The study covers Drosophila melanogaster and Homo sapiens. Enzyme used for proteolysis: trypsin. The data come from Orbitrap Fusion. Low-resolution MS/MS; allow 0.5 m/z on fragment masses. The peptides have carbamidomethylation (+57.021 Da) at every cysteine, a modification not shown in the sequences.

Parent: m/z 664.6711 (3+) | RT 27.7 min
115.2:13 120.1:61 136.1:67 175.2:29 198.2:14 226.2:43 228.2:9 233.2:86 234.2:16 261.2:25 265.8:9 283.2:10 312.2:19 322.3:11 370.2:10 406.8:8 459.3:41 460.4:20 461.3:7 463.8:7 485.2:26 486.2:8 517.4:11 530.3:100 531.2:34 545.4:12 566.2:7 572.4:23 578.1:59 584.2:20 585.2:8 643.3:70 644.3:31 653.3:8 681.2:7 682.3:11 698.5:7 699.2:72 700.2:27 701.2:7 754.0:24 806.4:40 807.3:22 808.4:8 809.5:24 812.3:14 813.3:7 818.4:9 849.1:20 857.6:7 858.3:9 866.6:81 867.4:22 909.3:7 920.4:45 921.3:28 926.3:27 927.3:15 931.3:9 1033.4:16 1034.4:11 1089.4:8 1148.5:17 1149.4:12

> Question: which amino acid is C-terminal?
The residue is arginine (R).

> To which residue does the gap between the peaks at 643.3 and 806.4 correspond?
A residue mass of 163.1, that of tyrosine (Y), matches the observed gap of 163.1.

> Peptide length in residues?
It contains 17 residues.

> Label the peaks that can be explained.
120.1 (imm(F)); 136.1 (imm(Y)); 175.2 (y1); 233.2 (a2); 261.2 (b2); 265.8 (y4++); 312.2 (y2); 322.3 (y5++); 459.3 (y3); 517.4 (y8++); 530.3 (y4); 531.2 (y4 isotope); 578.1 (y15+++); 643.3 (y5); 644.3 (y5 isotope); 682.3 (y11++); 754.0 (y13++); 806.4 (y6); 807.3 (y6 isotope); 818.4 (y14++); 857.6 (y15-H2O++); 866.6 (y15++); 909.3 (b16++); 920.4 (y7); 921.3 (y7 isotope); 1033.4 (y8); 1034.4 (y8 isotope); 1148.5 (y9); 1149.4 (y9 isotope)

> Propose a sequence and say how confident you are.
IFPQGSDVDINYLAFHR (confidence 0.99)

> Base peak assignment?
m/z 530.3 represents y4, namely the last 4 residues (AFHR), charge 1+.

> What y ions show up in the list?
y1, y2, y3, y4, y5, y6, y7, y8, y9, y11, y13, y14 and y15.

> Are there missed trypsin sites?
None present.

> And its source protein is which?
THO complex subunit 6 (thoc6, Q9VTV1, Drosophila melanogaster), residues 55 to 71.